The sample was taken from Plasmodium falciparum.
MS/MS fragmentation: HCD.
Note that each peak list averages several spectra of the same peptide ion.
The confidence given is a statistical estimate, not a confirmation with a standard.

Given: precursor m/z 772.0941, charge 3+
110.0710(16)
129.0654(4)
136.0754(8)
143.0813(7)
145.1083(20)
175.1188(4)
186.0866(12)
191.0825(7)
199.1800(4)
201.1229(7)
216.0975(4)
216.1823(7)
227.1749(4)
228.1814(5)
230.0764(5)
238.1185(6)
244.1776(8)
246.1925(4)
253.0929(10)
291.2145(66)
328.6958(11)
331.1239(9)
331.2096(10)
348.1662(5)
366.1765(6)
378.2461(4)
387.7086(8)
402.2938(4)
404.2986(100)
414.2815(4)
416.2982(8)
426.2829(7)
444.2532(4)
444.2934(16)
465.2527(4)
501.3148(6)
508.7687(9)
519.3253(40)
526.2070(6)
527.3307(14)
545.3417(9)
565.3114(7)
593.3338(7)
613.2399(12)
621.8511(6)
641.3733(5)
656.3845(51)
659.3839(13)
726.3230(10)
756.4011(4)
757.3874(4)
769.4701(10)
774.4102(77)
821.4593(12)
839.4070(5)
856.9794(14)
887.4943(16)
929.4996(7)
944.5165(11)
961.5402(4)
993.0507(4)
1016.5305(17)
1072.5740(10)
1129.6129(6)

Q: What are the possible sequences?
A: {"(itraq4)-VSLTNDIGQLLSC(cam)IHDIK(itraq4)": 0.99}

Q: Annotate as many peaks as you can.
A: y2 404.30, b6 774.41, y1 291.21, y4 656.38, y3 519.33, intact tag 145.11, y7 1016.53, b3 444.29, immonium H 110.07, b7 887.49, b4-H2O 527.33, b5 659.38, GQ internal 186.09, b8 944.52, y4++ 328.70, b9 1072.57, HD internal 253.09, b2 331.21, y5 769.47, y7++ 508.77, b4 545.34, TND internal 331.12, a3 416.30, b1 244.18, b3-H2O 426.28, y8++ 565.31, y6 929.50, SL internal 201.12, a1 216.18, y8 1129.61, C(cam)IHD internal 526.21, IHD internal 366.18, y3-H2O 501.31, y9++ 621.85, ND internal 230.08, b5-H2O 641.37, TN internal 216.10, LL-CO internal 199.18, b6-NH3 757.39, LL internal 227.17, y6++ 465.25, b6-H2O 756.40

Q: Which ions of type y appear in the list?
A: y1, y2, y3, y4, y5, y6, y7, y8 and y9.

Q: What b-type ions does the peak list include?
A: b1, b2, b3, b4, b5, b6, b7, b8 and b9.

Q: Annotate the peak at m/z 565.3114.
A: That peak, m/z 565.3114, is y8++: the last 8 residues (LSCIHDIK), charge 2+.